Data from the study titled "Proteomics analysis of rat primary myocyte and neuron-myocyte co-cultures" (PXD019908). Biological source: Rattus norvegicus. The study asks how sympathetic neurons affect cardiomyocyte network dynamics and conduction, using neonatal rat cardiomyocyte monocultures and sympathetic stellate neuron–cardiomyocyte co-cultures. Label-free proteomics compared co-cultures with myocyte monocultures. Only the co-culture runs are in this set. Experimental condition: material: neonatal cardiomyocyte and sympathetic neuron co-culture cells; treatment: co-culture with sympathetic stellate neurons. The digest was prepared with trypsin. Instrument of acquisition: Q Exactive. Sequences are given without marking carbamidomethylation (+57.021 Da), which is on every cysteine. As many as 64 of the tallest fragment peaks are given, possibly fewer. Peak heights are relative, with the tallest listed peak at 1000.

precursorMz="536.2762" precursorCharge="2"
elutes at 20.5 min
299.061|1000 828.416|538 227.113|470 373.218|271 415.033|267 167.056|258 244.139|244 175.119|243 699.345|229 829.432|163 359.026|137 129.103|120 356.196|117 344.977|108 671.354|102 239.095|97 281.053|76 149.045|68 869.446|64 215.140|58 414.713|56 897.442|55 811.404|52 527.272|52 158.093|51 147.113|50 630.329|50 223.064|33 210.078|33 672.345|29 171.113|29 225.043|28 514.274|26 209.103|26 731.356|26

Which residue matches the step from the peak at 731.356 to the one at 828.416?
The two peaks differ by 97.060; this matches proline (P), residue mass 97.053.

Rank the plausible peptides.
- SRPTQEPTR - 90%

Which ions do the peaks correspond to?
828.416 = y7+; 227.113 = b2-NH3+; 373.218 = y3+; 244.139 = b2+; 175.119 = y1+; 699.345 = b6+; 356.196 = y3-NH3+; 869.446 = a8+; 414.713 = y7++; 897.442 = b8+; 811.404 = y7-NH3+; 527.272 = precursor-H2O++; 158.093 = y1-NH3+; 630.329 = y5+; 731.356 = y6+

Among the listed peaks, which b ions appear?
b2, b6 and b8.

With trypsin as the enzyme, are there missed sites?
It has none.

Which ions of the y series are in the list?
y1, y3, y5, y6 and y7.